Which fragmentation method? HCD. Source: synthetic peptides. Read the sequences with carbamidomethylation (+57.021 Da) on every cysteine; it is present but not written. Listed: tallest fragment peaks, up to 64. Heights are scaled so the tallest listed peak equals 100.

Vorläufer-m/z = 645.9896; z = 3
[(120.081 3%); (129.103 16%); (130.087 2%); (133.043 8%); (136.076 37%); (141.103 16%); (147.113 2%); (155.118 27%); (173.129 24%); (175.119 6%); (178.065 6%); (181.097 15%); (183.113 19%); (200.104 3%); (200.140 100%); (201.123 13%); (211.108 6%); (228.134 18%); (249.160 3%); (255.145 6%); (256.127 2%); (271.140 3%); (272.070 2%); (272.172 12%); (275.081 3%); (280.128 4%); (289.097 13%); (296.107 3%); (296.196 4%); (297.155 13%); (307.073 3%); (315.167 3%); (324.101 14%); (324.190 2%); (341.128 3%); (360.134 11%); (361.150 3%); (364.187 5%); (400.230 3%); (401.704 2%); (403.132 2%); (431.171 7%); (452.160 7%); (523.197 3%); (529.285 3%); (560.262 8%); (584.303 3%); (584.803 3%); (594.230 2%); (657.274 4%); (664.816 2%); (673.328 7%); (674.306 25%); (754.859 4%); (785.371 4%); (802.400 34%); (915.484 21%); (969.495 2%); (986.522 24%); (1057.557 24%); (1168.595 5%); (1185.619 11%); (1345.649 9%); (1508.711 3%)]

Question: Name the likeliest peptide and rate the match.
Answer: NISIYCQAAIKNCQPR
Probability: 0.99

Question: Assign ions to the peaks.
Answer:
a(2) 200.140
immonium Y 136.076
y(6) 802.400
y(5) 674.306
y(8) 986.522
int. IS-CO 173.129
y(9) 1057.557
y(7) 915.484
int. IS-H2O 183.113
b(2) 228.134
int. YC 324.101
int. IS 201.123
int. CQ 289.097
b(3)-H2O 297.155
y(2) 272.172
int. CQA 360.134
y(10) 1185.619
y(11) 1345.649
immonium C(cam) 133.043
y(4) 560.262
y(11)²⁺ 673.328
int. CQAA 431.171
int. YCQ 452.160
b(2)-NH3 211.108
y(2)-NH3 255.145
y(1) 175.119
int. SIY 364.187
y(10)-NH3 1168.595
y(6)-NH3 785.371
y(12)²⁺ 754.859
y(5)-NH3 657.274
y(12) 1508.711
b(3) 315.167
y(3) 400.230
int. QA 200.104
int. QAA 271.140
int. YC-CO 296.107
y(10)-NH3²⁺ 584.803
int. YCQA 523.197
int. NC 275.081
y(9)²⁺ 529.285
y(8)-NH3 969.495
y(6)²⁺ 401.704
y(11)-NH3²⁺ 664.816

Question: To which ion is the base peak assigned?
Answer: The peak at m/z 200.140 comes from a(2), that is, the first 2 residues (NI), charge 1+, minus CO.

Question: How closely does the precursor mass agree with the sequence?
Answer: +0.8 ppm, based on a calculated m/z of 645.9891.

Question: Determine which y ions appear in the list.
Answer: y1, y2, y3, y4, y5, y6, y7, y8, y9, y10, y11 and y12.

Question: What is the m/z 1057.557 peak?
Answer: The identity of the m/z 1057.557 peak is y(9): the last 9 residues (AAIKNCQPR), charge 1+.